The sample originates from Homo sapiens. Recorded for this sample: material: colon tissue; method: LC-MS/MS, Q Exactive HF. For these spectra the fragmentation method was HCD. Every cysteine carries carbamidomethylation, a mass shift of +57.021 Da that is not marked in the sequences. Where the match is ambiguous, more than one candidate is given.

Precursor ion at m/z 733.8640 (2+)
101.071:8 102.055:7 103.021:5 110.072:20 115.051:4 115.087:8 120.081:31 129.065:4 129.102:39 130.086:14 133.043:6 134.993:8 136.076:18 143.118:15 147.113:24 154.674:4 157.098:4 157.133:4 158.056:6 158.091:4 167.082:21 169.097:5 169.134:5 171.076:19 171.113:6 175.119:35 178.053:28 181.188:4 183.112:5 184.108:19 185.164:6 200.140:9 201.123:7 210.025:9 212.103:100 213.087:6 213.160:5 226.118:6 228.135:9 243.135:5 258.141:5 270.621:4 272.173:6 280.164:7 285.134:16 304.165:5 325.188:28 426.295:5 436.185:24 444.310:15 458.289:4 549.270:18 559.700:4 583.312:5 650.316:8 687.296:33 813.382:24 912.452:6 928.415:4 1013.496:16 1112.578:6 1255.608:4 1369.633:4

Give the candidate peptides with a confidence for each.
{"PNLETVYTLCEK": "confident, 99%"}

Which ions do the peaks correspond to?
102.055 [immonium E] | 129.102 [y1-H2O+] | 130.086 [y1-NH3+] | 133.043 [immonium C(cam)] | 136.076 [immonium Y] | 147.113 [y1+] | 184.108 [a2+] | 212.103 [b2+] | 258.141 [y2-H2O+] | 325.188 [b3+] | 436.185 [y3+] | 549.270 [y4+] | 650.316 [y5+] | 813.382 [y6+] | 912.452 [y7+] | 1013.496 [y8+]

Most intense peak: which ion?
The annotation at m/z 212.103 is b2+, which stands for the first 2 residues (PN), charge 1+.

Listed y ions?
y1, y3, y4, y5, y6, y7 and y8.

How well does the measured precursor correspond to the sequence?
The calculated m/z comes out at 733.8634, for an error of +0.8 ppm.

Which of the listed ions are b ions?
b2 and b3.